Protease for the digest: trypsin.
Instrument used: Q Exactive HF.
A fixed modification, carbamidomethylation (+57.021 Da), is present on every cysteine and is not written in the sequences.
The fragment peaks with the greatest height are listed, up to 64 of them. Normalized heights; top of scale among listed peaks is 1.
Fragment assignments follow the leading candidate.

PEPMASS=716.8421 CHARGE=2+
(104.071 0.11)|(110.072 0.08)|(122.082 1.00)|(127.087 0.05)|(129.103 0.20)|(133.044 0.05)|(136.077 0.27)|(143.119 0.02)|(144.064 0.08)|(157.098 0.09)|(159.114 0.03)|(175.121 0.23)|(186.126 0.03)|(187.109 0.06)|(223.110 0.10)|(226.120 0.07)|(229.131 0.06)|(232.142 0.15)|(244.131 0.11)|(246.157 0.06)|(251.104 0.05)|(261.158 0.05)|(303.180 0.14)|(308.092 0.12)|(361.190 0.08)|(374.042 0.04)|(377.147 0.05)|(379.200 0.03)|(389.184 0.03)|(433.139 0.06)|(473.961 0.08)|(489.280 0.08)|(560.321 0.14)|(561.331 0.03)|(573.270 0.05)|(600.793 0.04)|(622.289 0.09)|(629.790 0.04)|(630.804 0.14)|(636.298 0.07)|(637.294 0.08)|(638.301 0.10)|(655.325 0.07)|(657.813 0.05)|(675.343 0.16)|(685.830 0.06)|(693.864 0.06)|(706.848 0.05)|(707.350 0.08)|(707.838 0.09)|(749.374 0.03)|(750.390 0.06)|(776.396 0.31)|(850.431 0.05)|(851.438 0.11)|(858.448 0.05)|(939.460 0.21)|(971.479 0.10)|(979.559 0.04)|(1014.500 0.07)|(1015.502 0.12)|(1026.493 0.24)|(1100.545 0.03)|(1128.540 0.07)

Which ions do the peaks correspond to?
- 175.121: y(1) +R
- 246.157: y(2) +A
- 489.280: y(5) +SGV
- 560.321: y(6) +A
- 675.343: y(7) +D
- 776.396: y(8) +T
- 939.460: y(9) +Y
- 1026.493: y(10) +S
- 157.098: b(2) +VG
- 244.131: b(3) +S
- 229.131: y(2)-NH3
- 629.790: y(12)-H2O 2+
- 226.120: b(3)-H2O
- 389.184: b(4)-H2O
- 129.103: a(2)
- 707.838: p-H2O 2+
- 136.077: immonium Y

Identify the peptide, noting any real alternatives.
VGSYSYTDASGVAR, confident

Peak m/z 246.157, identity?
m/z 246.157 is assigned as y(2), that is, the last 2 residues (AR), charge 1+.